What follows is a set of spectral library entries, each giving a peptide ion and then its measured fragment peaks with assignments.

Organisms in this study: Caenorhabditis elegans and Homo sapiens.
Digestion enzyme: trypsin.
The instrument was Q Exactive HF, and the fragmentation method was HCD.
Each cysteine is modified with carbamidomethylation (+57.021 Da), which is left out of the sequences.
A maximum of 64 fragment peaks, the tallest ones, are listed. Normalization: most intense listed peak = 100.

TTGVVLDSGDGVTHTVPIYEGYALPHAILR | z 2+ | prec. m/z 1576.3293
2694.383 = 3 (y25)
2581.310 = 4 (y24)
2466.284 = 4 (y23)
2446.217 = 6 (b24)
2379.250 = 2 (y22)
2333.135 = 3 (b23)
2207.201 = 9 (y20)
2051.110 = 15 (y18)
2042.011 = 3 (b20)
1950.061 = 13 (y17)
1813.987 = 12
1813.006 = 20 (y16)
1749.905 = 3 (b18)
1711.951 = 19 (y15)
1612.882 = 100 (y14)
1595.862 = 3 (y14-NH3)
1567.322 = 12 (precursor-H2O++)
1554.312 = 3
1539.766 = 17 (b16)
1521.756 = 13 (b16-H2O)
1515.833 = 3 (y13)
1511.768 = 3 (a16)
1495.739 = 5
1440.696 = 14 (b15)
1422.683 = 7 (b15-H2O)
1412.702 = 3 (a15)
1402.747 = 11 (y12)
1397.714 = 4
1396.676 = 5
1347.696 = 3 (y25++)
1339.648 = 7 (b14)
1321.638 = 4 (b14-H2O)
1311.656 = 3 (a14)
1239.682 = 7 (y11)
1234.627 = 3
1233.641 = 12 (y23++)
1224.642 = 3 (y23-H2O++)
1110.641 = 16 (y10)
1104.103 = 7 (y20++)
1101.539 = 2 (b12)
1053.621 = 3 (y9)
945.453 = 3 (b10)
890.559 = 5 (y8)
854.400 = 4
836.389 = 3
819.521 = 6 (y7)
755.325 = 2
706.436 = 34 (y6)
689.411 = 3 (y6-NH3)
595.321 = 3
577.309 = 4
553.335 = 2 (b6-H2O)
496.251 = 2
472.331 = 4
458.261 = 5 (b5)
440.250 = 3 (b5-H2O)
401.287 = 4 (y3)
359.192 = 9 (b4)
341.182 = 2 (b4-H2O)
331.197 = 5 (a4)
288.203 = 3 (y2)
260.124 = 4 (b3)
242.114 = 3 (b3-H2O)
239.114 = 3 (int. TH)
Reliability: 0.99